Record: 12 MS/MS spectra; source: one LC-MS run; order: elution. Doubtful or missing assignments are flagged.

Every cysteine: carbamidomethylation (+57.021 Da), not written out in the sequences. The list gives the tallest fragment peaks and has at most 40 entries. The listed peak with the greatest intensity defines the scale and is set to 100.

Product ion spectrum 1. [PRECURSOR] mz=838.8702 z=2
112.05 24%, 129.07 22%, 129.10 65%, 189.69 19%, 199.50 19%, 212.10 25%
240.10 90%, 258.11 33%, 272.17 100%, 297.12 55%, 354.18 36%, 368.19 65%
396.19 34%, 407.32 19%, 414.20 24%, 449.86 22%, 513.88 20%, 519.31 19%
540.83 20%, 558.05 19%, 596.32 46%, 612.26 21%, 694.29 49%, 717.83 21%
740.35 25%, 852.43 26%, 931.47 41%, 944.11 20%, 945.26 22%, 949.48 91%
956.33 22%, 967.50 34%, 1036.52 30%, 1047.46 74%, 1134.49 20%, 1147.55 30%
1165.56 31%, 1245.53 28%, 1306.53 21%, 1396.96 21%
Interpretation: EQGVESPGAQPASS(+79.97)PR
Confidence: probable
Close rivals: EQGVESPGAQPAS(+79.97)SPR [unlikely]
Explained intensity: 62%
Bond coverage: 6 of 15
Protein match: Alpha-taxilin (Txlna, Q6PAM1)
Ion assignments, assuming the first: 272.17 is y2, 694.29 is y6, 1047.46 is y10, 1134.49 is y11, 258.11 is b2, 414.20 is b4, 596.32 is y6-H3PO4, 852.43 is y9-H3PO4, 949.48 is y10-H3PO4, 1036.52 is y11-H3PO4, 1165.56 is y12-H3PO4, 1245.53 is y12-H2O, 240.10 is b2-H2O, 297.12 is b3-H2O, 396.19 is b4-H2O, 612.26 is b6-H2O, 129.07 is internal GA, 354.18 is internal PGAQ, 368.19 is internal AQPA

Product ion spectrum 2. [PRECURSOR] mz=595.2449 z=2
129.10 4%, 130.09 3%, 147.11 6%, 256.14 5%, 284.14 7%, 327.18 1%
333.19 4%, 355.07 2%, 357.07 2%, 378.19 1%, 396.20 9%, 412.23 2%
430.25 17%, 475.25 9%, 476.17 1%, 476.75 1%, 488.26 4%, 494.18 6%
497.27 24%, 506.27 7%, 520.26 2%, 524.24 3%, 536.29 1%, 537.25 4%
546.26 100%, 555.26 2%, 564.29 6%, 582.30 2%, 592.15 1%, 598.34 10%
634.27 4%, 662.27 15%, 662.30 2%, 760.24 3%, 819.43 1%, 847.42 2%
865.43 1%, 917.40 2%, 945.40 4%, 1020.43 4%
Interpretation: S(+79.97)RTS(+79.97)PAPWK
Confidence: probable
Close rivals: SRT(+79.97)S(+79.97)PAPWK [unlikely]
Explained intensity: 66%
Bond coverage: 4 of 8
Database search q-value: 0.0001
Protein match: Serine/arginine repetitive matrix protein 2 (Srrm2, Q8BTI8)
Ion assignments, assuming the first: 147.11 is y1, 333.19 is y2, 430.25 is y3, 598.34 is y5, 592.15 is b4, 760.24 is b6, 129.10 is y1-H2O, 130.09 is y1-NH3, 412.23 is y3-H2O, 327.18 is b3-H3PO4, 494.18 is b4-H3PO4, 662.27 is b6-H3PO4, 945.40 is b8-H3PO4, 546.26 is p-H3PO4²⁺, 256.14 is internal PW-CO, 284.14 is internal PW

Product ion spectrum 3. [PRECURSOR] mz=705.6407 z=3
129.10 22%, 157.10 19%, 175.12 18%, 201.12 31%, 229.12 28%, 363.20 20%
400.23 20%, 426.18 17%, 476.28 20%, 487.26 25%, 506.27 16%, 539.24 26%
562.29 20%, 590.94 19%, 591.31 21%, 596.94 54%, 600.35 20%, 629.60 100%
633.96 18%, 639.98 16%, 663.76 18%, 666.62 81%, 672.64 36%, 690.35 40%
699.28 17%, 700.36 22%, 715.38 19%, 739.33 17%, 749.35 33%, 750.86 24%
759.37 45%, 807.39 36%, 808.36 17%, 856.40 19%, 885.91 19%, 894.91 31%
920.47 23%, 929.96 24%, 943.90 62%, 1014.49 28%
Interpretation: VEPPHSS(+79.97)HEDLTDDLSTR
Confidence: possible
Close rivals: VEPPHS(+79.97)SHEDLTDDLSTR [possible]
Protein match: Transmembrane protein 94 (Tmem94, Q7TSH8)
Ion assignments, assuming the first: 175.12 is y1, 363.20 is y3, 476.28 is y4, 591.31 is y5, 807.39 is y7, 920.47 is y8, 943.90 is y16²⁺, 629.60 is y16³⁺, 229.12 is b2, 894.91 is y16-H3PO4²⁺, 201.12 is a2

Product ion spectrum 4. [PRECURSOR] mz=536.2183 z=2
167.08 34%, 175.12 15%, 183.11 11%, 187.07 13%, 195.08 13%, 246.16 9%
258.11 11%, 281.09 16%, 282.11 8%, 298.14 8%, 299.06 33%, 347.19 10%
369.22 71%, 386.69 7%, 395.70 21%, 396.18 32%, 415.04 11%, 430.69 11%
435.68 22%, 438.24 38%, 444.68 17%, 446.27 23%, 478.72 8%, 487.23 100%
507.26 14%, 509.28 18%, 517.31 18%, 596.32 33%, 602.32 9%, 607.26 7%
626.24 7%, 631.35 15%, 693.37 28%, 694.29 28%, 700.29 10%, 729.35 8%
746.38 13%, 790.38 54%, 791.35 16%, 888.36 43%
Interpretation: LS(+79.97)PSAS(+79.97)PPR
Confidence: confident
Explained intensity: 46%
Bond coverage: 5 of 8
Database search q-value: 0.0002
Protein match: Serine/arginine repetitive matrix protein 1 (Srrm1, Q52KI8)
Ion assignments: 175.12 is y1, 369.22 is y3, 607.26 is y5, 694.29 is y6, 791.35 is y7, 396.18 is y7²⁺, 281.09 is b2, 509.28 is y5-H3PO4, 596.32 is y6-H3PO4, 693.37 is y7-H3PO4, 347.19 is y7-H3PO4²⁺, 430.69 is y8-H3PO4²⁺, 183.11 is b2-H3PO4, 487.23 is p-H3PO4²⁺

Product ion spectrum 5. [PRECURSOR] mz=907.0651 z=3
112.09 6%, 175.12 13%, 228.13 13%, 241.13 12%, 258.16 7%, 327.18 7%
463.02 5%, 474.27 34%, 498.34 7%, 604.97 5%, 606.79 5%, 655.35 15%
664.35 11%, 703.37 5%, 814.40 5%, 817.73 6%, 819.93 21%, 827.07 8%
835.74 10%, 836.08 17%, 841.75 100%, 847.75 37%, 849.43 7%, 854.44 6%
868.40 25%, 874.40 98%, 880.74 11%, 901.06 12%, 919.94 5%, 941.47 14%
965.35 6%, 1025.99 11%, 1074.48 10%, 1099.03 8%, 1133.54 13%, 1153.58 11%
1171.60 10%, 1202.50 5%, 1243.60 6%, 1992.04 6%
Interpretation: TRS(+79.97)WESSS(+79.97)PVDRPELEAASPTTR
Confidence: likely
Ion assignments: 175.12 is y1, 474.27 is y4, 703.37 is y7, 1171.60 is y11, 664.35 is y12²⁺, 819.93 is y15²⁺, 258.16 is b2, 814.40 is y8-H2O, 1153.58 is y11-H2O, 655.35 is y12-H2O²⁺, 854.44 is y16-H3PO4²⁺, 941.47 is y18-H3PO4²⁺, 1099.03 is y20-H3PO4²⁺, 241.13 is b2-NH3, 327.18 is b3-H3PO4, 1074.48 is b19-H3PO4²⁺, 874.40 is p-H3PO4³⁺, 901.06 is p-H2O³⁺, 112.09 is imm. R-NH3

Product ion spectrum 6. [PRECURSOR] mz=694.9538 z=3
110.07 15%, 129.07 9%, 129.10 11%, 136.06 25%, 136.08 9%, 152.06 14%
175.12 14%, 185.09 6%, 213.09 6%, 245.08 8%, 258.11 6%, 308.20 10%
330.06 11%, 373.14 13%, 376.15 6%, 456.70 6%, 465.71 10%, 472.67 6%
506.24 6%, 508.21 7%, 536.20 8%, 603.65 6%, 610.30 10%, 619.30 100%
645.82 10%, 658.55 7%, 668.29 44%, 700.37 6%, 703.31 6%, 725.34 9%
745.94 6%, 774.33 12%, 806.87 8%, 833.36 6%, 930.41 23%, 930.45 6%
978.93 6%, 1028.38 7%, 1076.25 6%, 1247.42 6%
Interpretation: GAEDYPDPPLPHS(+79.97)YSSDR
Confidence: possible
Close rivals: GAEDYPDPPLPHSYS(+79.97)SDR [unlikely]; GAEDYPDPPLPHSYSS(+79.97)DR [unlikely]
Protein match: Sorbin and SH3 domain-containing protein 2 (Sorbs2, Q3UTJ2)
Ion assignments, assuming the first: 175.12 is y1, 1028.38 is y8, 668.29 is y11²⁺, 774.33 is y13²⁺, 129.07 is b2, 258.11 is b3, 373.14 is b4, 536.20 is b5, 833.36 is y7-H3PO4, 930.41 is y8-H3PO4, 465.71 is y8-H3PO4²⁺, 619.30 is y11-H3PO4²⁺, 725.34 is y13-H3PO4²⁺, 806.87 is y14-H3PO4²⁺, 508.21 is a5, 185.09 is internal PD-CO, 213.09 is internal PD, 245.08 is internal ED, 308.20 is internal PPL, 376.15 is internal DYP, 110.07 is imm. H, 136.08 is imm. Y

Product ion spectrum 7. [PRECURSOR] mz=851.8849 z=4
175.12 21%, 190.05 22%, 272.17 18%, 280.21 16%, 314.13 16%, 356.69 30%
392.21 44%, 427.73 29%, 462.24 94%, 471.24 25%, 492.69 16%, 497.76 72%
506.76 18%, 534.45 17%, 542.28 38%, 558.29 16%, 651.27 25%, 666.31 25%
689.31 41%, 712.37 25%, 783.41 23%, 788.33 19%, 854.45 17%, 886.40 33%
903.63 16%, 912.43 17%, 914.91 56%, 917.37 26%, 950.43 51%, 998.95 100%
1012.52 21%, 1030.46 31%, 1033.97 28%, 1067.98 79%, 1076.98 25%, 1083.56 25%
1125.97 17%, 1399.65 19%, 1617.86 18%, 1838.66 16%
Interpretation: RPAASSAAAASAAASS(+79.97)PAGGGGEAQELLEHCGVCR
Confidence: likely
Close rivals: RPAASSAAAASAAAS(+79.97)SPAGGGGEAQELLEHCGVCR [unlikely]
Protein match: Transcription intermediary factor 1-beta (Trim28, Q62318)
Ion assignments, assuming the first: 175.12 is y1, 651.27 is y5, 788.33 is y6, 917.37 is y7, 1030.46 is y8, 886.40 is y16²⁺, 914.91 is y17²⁺, 950.43 is y18²⁺, 998.95 is y19²⁺, 666.31 is y19³⁺, 1125.97 is y21²⁺, 712.37 is b8, 356.69 is b8²⁺, 783.41 is b9, 392.21 is b9²⁺, 854.45 is b10, 427.73 is b10²⁺, 471.24 is b11²⁺, 1012.52 is b12, 506.76 is b12²⁺, 1083.56 is b13, 542.28 is b13²⁺, 1076.98 is y21-H3PO4²⁺, 462.24 is b11-H2O²⁺, 497.76 is b12-H2O²⁺

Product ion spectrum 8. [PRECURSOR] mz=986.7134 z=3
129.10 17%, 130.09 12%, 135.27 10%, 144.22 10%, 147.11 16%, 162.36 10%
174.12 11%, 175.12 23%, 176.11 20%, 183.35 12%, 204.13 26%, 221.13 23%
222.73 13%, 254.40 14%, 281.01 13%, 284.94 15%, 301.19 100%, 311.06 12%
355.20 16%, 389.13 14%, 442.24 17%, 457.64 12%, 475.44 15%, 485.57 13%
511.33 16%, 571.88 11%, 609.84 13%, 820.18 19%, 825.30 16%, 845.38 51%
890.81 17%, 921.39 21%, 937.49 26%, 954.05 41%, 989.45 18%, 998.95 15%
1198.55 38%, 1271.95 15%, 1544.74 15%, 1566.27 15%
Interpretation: GRLDS(+79.97)SEM(+15.99)DHS(+79.97)ENEDYTMSSPLPGK
Confidence: unlikely
Close rivals: GRLDSS(+79.97)EM(+15.99)DHS(+79.97)ENEDYTMSSPLPGK [unlikely]; GRLDS(+79.97)S(+79.97)EM(+15.99)DHSENEDYTMSSPLPGK [unlikely]; GRLDSSEM(+15.99)DHSENEDY(+79.97)TMSS(+79.97)PLPGK [unlikely]
Ion assignments, assuming the first: 147.11 is y1, 204.13 is y2, 301.19 is y3, 511.33 is y5, 442.24 is b4, 129.10 is y1-H2O, 130.09 is y1-NH3, 890.81 is b15-H3PO4²⁺, 954.05 is p-H3PO4³⁺

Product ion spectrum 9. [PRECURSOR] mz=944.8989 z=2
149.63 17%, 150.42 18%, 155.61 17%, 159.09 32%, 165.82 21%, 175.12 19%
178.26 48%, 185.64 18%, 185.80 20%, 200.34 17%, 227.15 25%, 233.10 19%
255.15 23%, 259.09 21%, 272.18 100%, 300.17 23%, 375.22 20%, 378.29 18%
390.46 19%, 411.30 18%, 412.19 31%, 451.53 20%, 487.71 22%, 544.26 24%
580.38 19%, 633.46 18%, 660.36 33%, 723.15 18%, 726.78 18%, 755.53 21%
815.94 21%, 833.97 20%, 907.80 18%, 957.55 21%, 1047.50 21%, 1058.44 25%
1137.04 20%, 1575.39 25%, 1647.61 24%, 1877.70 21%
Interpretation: WLEEADSSSGS(+79.97)PTSIDK
Confidence: possible
Close rivals: WLEEADSSS(+79.97)GSPTSIDK [unlikely]; WLEEADSS(+79.97)SGSPTSIDK [unlikely]
Protein match: POU domain, class 3, transcription factor 2 (Pou3f2, P31360)
Ion assignments, assuming the first: 375.22 is y3, 660.36 is y6, 1058.44 is y10, 300.17 is b2, 1047.50 is y11-H3PO4, 272.18 is a2, 159.09 is imm. W

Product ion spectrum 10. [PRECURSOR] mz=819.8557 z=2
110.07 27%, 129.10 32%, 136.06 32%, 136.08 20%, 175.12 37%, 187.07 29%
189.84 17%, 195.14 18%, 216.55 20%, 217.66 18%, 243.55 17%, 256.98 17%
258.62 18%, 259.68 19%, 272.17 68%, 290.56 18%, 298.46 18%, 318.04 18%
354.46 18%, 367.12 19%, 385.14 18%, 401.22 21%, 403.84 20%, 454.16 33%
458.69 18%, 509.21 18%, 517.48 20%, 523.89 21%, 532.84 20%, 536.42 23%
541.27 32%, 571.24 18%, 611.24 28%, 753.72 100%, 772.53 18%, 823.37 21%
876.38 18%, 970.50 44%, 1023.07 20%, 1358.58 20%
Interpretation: (-17.03)-QSGESVSSAALGT(+79.97)PER
Confidence: probable
Explained intensity: 24%
Bond coverage: 5 of 15
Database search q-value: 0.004
Protein match: Transcription factor SOX-5 (Sox5, P35710)
Ion assignments: 175.12 is y1, 401.22 is y3, 823.37 is y7, 385.14 is b4, 571.24 is b6, 541.27 is y5-H3PO4, 970.50 is y10-H3PO4, 367.12 is b4-H2O, 454.16 is b5-H2O

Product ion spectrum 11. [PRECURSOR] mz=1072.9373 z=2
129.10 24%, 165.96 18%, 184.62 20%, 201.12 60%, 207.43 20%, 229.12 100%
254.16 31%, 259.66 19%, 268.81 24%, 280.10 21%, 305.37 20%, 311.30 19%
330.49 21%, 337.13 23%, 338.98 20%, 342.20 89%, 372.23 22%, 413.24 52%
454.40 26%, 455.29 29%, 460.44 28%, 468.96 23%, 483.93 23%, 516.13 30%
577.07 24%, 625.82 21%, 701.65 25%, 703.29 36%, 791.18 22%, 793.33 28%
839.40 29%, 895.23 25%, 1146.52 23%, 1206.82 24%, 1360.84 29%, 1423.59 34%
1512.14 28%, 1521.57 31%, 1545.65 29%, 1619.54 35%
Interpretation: DIILAPES(+79.97)CEGSPSSAHS(+79.97)K
Confidence: possible
Close rivals: DIILAPES(+79.97)CEGSPSS(+79.97)AHSK [unlikely]; DIILAPESCEGS(+79.97)PSSAHS(+79.97)K [unlikely]; DIILAPES(+79.97)CEGSPS(+79.97)SAHSK [unlikely]
Ion assignments, assuming the first: 793.33 is y7, 1619.54 is y14, 229.12 is b2, 342.20 is b3, 455.29 is b4, 129.10 is y1-H2O, 839.40 is y9-H3PO4, 1521.57 is y14-H3PO4, 201.12 is a2

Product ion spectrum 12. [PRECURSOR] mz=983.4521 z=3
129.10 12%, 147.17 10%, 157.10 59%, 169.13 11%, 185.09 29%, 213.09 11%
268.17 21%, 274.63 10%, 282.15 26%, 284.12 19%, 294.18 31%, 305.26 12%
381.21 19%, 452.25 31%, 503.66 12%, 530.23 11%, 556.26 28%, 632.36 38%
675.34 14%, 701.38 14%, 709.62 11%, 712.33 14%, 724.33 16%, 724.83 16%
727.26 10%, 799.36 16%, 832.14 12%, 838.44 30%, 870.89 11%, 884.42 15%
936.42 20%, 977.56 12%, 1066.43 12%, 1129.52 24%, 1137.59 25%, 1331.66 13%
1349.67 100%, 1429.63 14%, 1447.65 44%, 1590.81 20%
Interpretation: SPPVAMETASTGMAAVPDALDHS(+79.97)PSSTLK
Confidence: probable
Explained intensity: 80%
Bond coverage: 11 of 28
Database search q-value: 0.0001
Protein match: Reticulon-1 (Rtn1, Q8K0T0)
Ion assignments: 632.36 is y6, 799.36 is y7, 936.42 is y8, 1447.65 is y13, 724.33 is y13²⁺, 185.09 is b2, 282.15 is b3, 381.21 is b4, 452.25 is b5, 712.33 is b7, 884.42 is b9, 1129.52 is b12, 129.10 is y1-H2O, 701.38 is y7-H3PO4, 838.44 is y8-H3PO4, 1137.59 is y11-H3PO4, 1349.67 is y13-H3PO4, 1429.63 is y13-H2O, 675.34 is y13-H3PO4²⁺, 1590.81 is y16-H3PO4, 157.10 is a2, 213.09 is internal PD, 268.17 is internal PVA, 284.12 is internal PDA, 294.18 is internal PPV, 724.83 is y13²⁺ isotope

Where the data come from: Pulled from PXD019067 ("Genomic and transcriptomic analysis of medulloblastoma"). Organism of origin: Mus musculus. The sample: material: cerebellar neural progenitor cells (primary culture); extract: phosphopeptides. The peptides result from digestion with trypsin. Acquisition instrument: LTQ Orbitrap Elite.